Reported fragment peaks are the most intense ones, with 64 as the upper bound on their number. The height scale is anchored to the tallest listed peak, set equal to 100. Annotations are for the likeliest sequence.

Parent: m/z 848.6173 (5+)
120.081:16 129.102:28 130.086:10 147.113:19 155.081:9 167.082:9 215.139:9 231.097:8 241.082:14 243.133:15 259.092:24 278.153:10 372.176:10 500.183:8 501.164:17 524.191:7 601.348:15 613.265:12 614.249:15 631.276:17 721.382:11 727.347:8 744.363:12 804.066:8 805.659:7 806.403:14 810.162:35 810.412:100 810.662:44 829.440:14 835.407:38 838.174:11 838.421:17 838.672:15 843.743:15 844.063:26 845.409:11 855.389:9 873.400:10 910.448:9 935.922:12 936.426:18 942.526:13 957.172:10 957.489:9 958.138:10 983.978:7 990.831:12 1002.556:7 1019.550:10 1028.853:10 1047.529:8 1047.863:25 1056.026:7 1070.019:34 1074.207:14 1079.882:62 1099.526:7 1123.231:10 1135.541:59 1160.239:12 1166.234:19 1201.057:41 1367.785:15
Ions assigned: 147.113 y1 | 829.440 y7 | 942.526 y8 | 1367.785 y12 | 990.831 y24^3+ | 1047.529 y26^3+ | 1079.882 y27^3+ | 631.276 b5 | 744.363 b6 | 873.400 b7 | 129.102 y1-H2O | 130.086 y1-NH3 | 500.183 b4-H2O | 501.164 b4-NH3 | 613.265 b5-H2O | 614.249 b5-NH3 | 855.389 b7-H2O | 845.409 a7 | 372.176 int EEL | 120.081 imm. F | 1047.863 y26^3+ M+1
Matches:
- QMEELIEEPGLTC[Carbamidomethyl]C[Carbamidomethyl]IC[Carbamidomethyl]REGYKFQPTKVLGIYTFTK (fairly confident)
Mods: carbamidomethylation on C13, carbamidomethylation on C14 and carbamidomethylation on C16 | Elemental formula: C188H296N46O57S4 | Mass error: -1.4 ppm | Bond coverage: 10 of 34 | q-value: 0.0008 | Residues the ladder does not order: Q1-L5, G10-L11, T12-Q23, P24-V27, G29-T34

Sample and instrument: The protein sample was treated with trypsin for digestion. MS instrument: Orbitrap Exploris 480 | fragmentation: HCD.